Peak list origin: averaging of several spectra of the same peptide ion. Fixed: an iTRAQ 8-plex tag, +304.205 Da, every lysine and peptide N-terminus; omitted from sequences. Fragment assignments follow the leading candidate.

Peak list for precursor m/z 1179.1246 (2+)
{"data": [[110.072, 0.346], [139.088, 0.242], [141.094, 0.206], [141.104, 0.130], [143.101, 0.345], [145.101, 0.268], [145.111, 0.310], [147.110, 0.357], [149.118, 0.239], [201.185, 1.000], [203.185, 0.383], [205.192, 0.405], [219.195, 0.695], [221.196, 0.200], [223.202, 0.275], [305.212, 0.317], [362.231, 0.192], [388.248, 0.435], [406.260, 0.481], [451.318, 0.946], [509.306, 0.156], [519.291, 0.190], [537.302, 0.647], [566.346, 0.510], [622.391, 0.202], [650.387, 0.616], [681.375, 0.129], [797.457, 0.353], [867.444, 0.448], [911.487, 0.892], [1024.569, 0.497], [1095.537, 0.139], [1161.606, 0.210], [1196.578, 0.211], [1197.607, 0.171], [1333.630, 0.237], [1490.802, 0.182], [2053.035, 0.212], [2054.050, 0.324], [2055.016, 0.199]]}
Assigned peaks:
mz,ion
451.32,y1 +K
566.35,y2 +D
681.38,y3 +D
867.44,y4 +W
1095.54,y6 +LD
1196.58,y7 +T
1333.63,y8 +H
406.26,b1 +T
537.30,b2 +M
650.39,b3 +L
797.46,b4 +F
911.49,b5 +N
1024.57,b6 +I
1161.61,b7 +H
1490.80,b10 +TLD
519.29,b2-H2O
509.31,a2
622.39,a3
110.07,immonium H
305.21,intact tag
Rank 1: TMLFNIHTLDWDDK [0.99]
Modified residues: only the fixed ones
Formula: C93[13C]14H165N25[15N]2O30S
Theoretical neutral mass: 2356.2347 Da
Matched intensity: 54%
Species: Escherichia coli
Order not fixed by the main ion series: L9-D10

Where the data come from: The sample was obtained from Escherichia coli. MS2 fragmentation method: HCD.